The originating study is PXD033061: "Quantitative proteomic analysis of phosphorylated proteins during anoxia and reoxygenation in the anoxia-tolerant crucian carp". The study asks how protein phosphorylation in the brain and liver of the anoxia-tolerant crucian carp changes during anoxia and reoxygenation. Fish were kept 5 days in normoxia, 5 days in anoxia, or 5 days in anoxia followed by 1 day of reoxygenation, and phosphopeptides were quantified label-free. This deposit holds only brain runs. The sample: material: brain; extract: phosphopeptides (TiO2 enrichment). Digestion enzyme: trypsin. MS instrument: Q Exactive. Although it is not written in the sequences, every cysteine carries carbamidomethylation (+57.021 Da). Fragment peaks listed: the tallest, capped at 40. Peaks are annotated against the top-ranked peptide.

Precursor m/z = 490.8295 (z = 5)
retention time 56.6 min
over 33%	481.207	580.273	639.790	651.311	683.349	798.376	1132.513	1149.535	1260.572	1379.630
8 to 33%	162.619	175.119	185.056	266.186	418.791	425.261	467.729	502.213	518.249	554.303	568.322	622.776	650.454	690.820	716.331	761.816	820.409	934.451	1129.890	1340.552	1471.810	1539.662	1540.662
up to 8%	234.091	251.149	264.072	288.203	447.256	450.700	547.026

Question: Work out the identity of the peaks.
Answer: 175.119 is y(1) +R, 288.203 is y(2) +I, 425.261 is y(3) +H, 554.303 is y(4) +E, 683.349 is y(5) +E, 820.409 is y(6) +H, 934.451 is y(7) +N, 467.729 is y(7) 2+, 518.249 is y(8) 2+ +T, 1149.535 is y(9) +N, 639.790 is y(10) 2+ +E, 1379.630 is y(11) +T, 1539.662 is y(12) +C, 481.207 is b(4), 580.273 is b(5) +V, 651.311 is b(6) +A, 798.376 is b(7) +F, 1132.513 is y(9)-NH3, 1260.572 is y(10)-H2O, 761.816 is y(12)-NH3 2+, 251.149 is int. IH, 1540.662 is y(12) iso1

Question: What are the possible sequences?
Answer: DDIHVAFICTENTNHEEHIR [99%]

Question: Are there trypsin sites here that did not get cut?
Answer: No.